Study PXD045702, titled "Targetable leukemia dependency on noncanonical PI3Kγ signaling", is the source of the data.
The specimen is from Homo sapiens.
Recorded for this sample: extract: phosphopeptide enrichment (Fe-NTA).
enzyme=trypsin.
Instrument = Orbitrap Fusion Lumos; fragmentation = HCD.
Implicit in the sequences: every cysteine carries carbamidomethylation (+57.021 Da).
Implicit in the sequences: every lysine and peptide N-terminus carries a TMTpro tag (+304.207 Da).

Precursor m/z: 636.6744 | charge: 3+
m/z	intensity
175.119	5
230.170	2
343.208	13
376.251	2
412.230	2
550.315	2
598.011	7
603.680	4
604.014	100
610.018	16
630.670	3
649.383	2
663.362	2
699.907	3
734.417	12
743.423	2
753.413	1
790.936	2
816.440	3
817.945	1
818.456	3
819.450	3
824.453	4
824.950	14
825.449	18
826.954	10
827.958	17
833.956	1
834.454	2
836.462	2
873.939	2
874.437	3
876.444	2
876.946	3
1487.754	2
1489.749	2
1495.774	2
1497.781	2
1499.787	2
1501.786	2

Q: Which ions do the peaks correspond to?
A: 175.119 = y1 | 343.208 = y3 | 376.251 = b1 | 550.315 = b3 | 649.383 = b4 | 699.907 = b8(2+) | 412.230 = y4-H3PO4 | 819.450 = b6-H2O | 734.417 = b9-H3PO4(2+) | 818.456 = b11-H3PO4(2+) | 604.014 = p-H3PO4(3+) | 630.670 = p-H2O(3+)

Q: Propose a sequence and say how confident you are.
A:
1) ASSVSTKES(ph)PAR (98%)

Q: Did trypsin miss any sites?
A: Number missed: 1, directly after K7.

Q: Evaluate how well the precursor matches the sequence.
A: The calculated m/z equals 636.6743; accordingly, the error equals +0.2 ppm.

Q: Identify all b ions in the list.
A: b1, b3, b4 and b8.

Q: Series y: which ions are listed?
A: y1 and y3.